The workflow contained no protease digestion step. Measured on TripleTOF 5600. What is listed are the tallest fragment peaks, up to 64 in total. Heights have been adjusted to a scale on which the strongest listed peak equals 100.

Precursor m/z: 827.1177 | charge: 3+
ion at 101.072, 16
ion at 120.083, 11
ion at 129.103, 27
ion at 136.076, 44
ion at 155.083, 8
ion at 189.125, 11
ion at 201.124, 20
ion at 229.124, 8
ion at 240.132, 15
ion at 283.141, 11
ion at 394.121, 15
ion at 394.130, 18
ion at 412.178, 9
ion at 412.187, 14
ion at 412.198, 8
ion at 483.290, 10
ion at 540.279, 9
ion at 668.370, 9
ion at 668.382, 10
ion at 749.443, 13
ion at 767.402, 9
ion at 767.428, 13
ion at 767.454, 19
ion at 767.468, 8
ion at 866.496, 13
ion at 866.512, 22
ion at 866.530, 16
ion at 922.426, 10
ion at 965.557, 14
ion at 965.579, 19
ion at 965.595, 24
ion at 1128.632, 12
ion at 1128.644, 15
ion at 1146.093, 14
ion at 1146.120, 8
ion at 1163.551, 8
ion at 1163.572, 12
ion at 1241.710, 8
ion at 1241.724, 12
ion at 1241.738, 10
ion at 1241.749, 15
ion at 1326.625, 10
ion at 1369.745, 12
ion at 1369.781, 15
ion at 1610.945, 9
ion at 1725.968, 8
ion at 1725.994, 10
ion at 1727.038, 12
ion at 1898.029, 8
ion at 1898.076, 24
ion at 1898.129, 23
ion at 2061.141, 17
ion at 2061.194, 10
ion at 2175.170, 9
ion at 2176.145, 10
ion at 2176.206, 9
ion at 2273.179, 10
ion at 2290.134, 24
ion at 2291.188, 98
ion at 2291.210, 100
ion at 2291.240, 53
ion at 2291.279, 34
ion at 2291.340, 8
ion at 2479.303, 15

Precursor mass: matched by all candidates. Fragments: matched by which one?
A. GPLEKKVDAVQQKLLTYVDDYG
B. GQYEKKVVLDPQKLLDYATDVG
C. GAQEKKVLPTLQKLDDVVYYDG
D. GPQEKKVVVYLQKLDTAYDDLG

Option: D; peptide: GPQEKKVVVYLQKLDTAYDDLG.

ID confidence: 99%
Peak annotations:
101.072: Q immonium
136.076: Y immonium
155.083: b2
189.125: y2
283.141: b3
394.121: internal-YDD
412.187: b4
483.290: b9²⁺
540.279: b5
668.370: b6
749.443: b13²⁺
767.454: b7
866.512: b8
965.579: b9
1128.644: b10
1146.093: b20²⁺
1241.724: b11
1369.781: b12
1610.945: b14
1725.994: b15
1898.076: b17
2061.141: b18
2176.145: b19
2273.179: b20-H2O
2291.188: b20
2479.303: precursor